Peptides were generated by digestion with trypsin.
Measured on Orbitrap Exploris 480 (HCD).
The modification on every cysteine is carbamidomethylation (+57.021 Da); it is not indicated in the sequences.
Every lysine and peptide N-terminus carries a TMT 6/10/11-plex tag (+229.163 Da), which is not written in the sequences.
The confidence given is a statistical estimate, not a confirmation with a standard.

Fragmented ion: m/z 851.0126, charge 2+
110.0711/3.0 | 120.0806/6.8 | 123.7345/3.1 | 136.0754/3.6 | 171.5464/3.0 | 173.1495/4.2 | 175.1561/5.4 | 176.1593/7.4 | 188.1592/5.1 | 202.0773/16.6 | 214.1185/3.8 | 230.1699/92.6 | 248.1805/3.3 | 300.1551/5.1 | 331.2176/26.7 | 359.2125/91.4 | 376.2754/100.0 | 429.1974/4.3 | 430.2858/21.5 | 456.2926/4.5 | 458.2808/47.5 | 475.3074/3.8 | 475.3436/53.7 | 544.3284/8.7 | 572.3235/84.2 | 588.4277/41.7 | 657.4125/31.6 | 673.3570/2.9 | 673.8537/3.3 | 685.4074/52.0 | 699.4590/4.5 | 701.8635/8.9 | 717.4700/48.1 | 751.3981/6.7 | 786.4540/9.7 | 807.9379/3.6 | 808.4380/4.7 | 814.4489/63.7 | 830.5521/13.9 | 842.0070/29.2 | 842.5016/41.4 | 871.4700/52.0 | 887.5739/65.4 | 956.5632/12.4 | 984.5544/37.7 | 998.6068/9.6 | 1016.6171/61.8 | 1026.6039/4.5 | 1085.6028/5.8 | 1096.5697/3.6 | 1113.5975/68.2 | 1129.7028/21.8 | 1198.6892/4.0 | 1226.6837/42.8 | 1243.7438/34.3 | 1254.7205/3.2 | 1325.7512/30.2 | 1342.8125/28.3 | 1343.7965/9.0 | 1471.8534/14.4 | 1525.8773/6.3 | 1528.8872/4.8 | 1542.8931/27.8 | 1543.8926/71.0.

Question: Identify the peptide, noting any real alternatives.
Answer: EVNIEGIEIVK
Reliability: confident

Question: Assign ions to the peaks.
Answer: int VN 214.12 | whole tag 230.17 | int IEG 300.16 | a1 331.22 | b1 359.21 | y1 376.28 | int EGIE 429.20 | a2 430.29 | b2 458.28 | y2 475.34 | a3 544.33 | b3 572.32 | y3 588.43 | a4 657.41 | b4 685.41 | y4-H2O 699.46 | y4 717.47 | a5 786.45 | b5 814.45 | y5 830.55 | prec-H2O(2+) 842.01 | prec-NH3(2+) 842.50 | b6 871.47 | y6 887.57 | a7 956.56 | b7 984.55 | y7-H2O 998.61 | y7 1016.62 | a8 1085.60 | b8-NH3 1096.57 | b8 1113.60 | y8 1129.70 | a9 1198.69 | b9 1226.68 | y9 1243.74 | b10 1325.75 | y10 1342.81

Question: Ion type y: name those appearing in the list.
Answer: y1, y2, y3, y4, y5, y6, y7, y8, y9 and y10.